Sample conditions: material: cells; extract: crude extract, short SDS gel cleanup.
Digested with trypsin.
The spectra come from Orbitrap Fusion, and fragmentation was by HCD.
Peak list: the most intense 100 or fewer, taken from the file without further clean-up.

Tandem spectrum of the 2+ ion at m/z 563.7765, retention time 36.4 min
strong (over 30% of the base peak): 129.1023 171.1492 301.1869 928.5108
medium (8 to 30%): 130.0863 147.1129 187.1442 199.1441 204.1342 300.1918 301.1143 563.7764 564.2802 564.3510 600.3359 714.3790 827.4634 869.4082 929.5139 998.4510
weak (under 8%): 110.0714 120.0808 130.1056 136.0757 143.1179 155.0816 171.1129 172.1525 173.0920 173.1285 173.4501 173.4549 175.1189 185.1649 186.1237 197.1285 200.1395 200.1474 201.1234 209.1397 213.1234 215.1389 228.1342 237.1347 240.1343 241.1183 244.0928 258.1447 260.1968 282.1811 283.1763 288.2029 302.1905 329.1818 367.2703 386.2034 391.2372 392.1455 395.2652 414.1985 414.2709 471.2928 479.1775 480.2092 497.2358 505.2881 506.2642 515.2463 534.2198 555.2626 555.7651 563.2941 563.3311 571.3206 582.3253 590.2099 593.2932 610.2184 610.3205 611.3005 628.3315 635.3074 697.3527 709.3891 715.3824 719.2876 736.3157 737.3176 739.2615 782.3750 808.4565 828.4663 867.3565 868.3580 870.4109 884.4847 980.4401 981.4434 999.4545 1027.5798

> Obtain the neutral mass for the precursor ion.
By the relation M = (m/z − 1.00728) × 2, M is 1125.538 Da.

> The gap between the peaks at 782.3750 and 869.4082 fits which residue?
Taking the difference yields 87.0332, in agreement with serine (S), residue mass 87.0320.

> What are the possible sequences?
KESFEDMIK
ID confidence: 0.99

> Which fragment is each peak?
ion	m/z
imm F	120.08
y1-H2O+	129.10
y1-NH3+	130.09
y1-H2O+ isotope	130.11
y1+	147.11
b2-H2O+	240.13
b2-NH3+	241.12
b2+	258.14
y2+	260.20
y3+	391.24
y4+	506.26
precursor-NH3++	555.26
precursor-NH3++ isotope	555.77
precursor++	563.78
precursor++ isotope	564.28
y5+	635.31
b6-NH3+	719.29
b6+	736.32
b6+ isotope	737.32
y6+	782.38
b7+	867.36
b7+ isotope	868.36
y7+	869.41
y7+ isotope	870.41
b8+	980.44
b8+ isotope	981.44
y8+	998.45
y8+ isotope	999.45
Another precursor seems to contribute: VVTINEGIPGK (2+, m/z 563.83): b2+ 199.14, y2+ 204.13, b3+ 300.19, y3+ 301.19, y4+ 414.27, y5+ 471.29, y6+ 600.34, y7+ 714.38, y8+ 827.46, y9+ 928.51, y10+ 1027.58